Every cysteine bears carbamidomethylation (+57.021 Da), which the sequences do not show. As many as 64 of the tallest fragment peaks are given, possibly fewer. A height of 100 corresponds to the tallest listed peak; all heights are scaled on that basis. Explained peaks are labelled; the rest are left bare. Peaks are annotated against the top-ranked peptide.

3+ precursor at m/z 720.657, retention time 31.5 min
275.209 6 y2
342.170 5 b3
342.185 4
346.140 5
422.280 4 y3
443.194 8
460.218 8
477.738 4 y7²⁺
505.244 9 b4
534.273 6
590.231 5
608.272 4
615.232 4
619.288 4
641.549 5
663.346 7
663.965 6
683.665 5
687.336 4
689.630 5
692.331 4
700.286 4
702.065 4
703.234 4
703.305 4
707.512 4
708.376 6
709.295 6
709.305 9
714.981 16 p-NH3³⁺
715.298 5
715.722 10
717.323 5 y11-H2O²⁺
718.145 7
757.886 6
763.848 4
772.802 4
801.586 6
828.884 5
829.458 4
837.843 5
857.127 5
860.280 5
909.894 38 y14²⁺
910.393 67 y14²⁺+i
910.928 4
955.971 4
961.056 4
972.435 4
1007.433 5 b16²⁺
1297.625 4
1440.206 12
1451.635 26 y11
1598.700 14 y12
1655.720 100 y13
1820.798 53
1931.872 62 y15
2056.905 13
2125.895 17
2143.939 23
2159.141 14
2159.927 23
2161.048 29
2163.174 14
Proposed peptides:
1. NNIYGFCSSYCKDEFKK - high
Calculated mass: 2158.9452 Da; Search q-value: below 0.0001; Observed mass: 2158.949 Da

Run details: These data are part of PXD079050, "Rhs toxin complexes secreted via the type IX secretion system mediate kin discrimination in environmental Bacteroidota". Species of origin: Chryseobacterium nematophagum. Sample details: material: culture supernatant (secreted proteins); genotype: wild type; time: overnight culture; extract: TCA precipitation. Proteins were subjected to digestion with trypsin. Which instrument? timsTOF HT.